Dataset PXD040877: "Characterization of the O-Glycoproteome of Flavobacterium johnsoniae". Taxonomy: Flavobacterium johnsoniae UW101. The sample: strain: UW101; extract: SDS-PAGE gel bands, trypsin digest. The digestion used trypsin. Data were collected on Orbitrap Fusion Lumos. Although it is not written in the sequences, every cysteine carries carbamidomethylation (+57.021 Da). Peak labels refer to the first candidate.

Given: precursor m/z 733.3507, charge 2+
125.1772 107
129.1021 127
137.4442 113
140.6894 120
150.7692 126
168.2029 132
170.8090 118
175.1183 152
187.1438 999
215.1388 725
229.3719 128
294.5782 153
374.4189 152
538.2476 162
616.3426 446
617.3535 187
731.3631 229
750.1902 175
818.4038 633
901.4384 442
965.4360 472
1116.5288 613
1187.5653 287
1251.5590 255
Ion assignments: 175.1183 (y1), 616.3426 (y5), 731.3631 (y6), 818.4038 (y7), 965.4360 (y8), 1251.5590 (y11), 215.1388 (b2), 901.4384 (y8-CH4SO), 538.2476 (y9-H2O 2+), 1116.5288 (y10-CH4SO), 1187.5653 (y11-CH4SO), 187.1438 (a2)
Candidates:
- TLASQM(ox)SDAQLER, high
Molecular formula: C58H100N18O24S | Mass error: -0.7 ppm | Explained intensity: 77% | Bonds covered: 6 of 12 | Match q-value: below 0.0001 | Protein: DNA topoisomerase 1 (topA, A5FIU3) | Taxon: Flavobacterium johnsoniae | Neutral mass: 1464.687 Da | Order taken from the database: T1-L2, A3-Q5, A9-E12